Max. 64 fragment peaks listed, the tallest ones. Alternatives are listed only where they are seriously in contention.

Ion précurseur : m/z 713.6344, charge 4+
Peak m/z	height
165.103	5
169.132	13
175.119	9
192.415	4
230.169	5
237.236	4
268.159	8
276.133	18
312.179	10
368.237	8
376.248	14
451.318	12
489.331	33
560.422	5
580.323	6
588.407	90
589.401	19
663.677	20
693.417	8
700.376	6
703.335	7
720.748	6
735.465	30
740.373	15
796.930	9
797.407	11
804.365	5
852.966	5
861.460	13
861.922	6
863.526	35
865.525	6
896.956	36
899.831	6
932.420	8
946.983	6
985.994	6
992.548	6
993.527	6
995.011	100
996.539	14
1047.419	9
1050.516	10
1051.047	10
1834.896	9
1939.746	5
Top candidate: [TMTpro]-ALVFQPVAELK[TMTpro]DQTDFEHR
Match confidence: 0.99
Formula: C117[13C]14H205N29[15N]4O37; Monoisotopic mass: 2850.5525 Da; Precursor error: -15.4 ppm; Explained intensity: 68%; Bonds covered: 13 of 18; Species: Homo sapiens; Measured neutral mass: 2850.508 Da; Order not fixed by the main ion series: P6-V7, K11-D12, T14-E17
Peak assignments: 175.119 = y1 | 276.133 = int. FQ | 312.179 = y2 | 376.248 = b1 | 489.331 = b2 | 588.407 = b3 | 663.677 = y14+++ | 735.465 = b4 | 740.373 = y9++ | 796.930 = y10++ | 804.365 = y6 | 861.460 = y11++ | 863.526 = b5 | 896.956 = y12++ | 932.420 = y7 | 985.994 = y14-H2O++ | 995.011 = y14++ | 1050.516 = y15-NH3++

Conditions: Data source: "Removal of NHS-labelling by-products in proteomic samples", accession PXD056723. Organisms in this study: Homo sapiens and Bos taurus. Conditions of this sample: strain: Expi293; material: cell line tryptic peptides; treatment: Tris quench. The digest was prepared with trypsin. Instrument: Orbitrap Ascend; fragmentation: HCD.